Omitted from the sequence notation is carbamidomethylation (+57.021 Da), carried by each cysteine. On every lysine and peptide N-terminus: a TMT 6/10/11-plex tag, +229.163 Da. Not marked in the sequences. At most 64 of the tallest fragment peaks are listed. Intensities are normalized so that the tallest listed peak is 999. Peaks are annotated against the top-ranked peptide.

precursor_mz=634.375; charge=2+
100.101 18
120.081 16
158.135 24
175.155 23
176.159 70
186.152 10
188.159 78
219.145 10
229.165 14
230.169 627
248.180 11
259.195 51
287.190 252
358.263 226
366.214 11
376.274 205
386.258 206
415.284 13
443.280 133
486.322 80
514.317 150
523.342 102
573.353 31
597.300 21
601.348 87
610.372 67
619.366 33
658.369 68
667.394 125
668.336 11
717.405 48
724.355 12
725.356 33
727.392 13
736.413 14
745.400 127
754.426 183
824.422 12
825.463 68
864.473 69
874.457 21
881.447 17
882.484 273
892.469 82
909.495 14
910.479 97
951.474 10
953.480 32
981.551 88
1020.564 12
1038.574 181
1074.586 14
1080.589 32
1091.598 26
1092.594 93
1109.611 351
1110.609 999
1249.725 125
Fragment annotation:
  376.27 y1 +K
  523.34 y2 +F
  610.37 y3 +S
  667.39 y4 +G
  754.43 y5 +S
  825.46 y6 +A
  882.48 y7 +G
  981.55 y8 +V
  287.19 b1 +G
  386.26 b2 +V
  443.28 b3 +G
  514.32 b4 +A
  601.35 b5 +S
  658.37 b6 +G
  745.40 b7 +S
  892.47 b8 +F
  736.41 y5-H2O
  864.47 y7-H2O
  727.39 b7-H2O
  874.46 b8-H2O
  259.20 a1
  358.26 a2
  415.28 a3
  486.32 a4
  573.35 a5
  717.41 a7
  120.08 F immonium
  230.17 cleaved tag
Candidates, best first:
1. GVGASGSFK [very strong]
Modifications: only the fixed ones | Explained intensity: 59% | Observed mass: 1266.735 Da | Residues the ladder does not order: none

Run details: Sample source (organism): Nematostella vectensis. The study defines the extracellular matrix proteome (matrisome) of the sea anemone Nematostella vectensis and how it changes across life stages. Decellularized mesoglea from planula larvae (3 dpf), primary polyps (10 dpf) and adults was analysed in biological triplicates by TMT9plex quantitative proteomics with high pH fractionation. Digestion of the proteins employed trypsin. Acquisition was done on Q Exactive.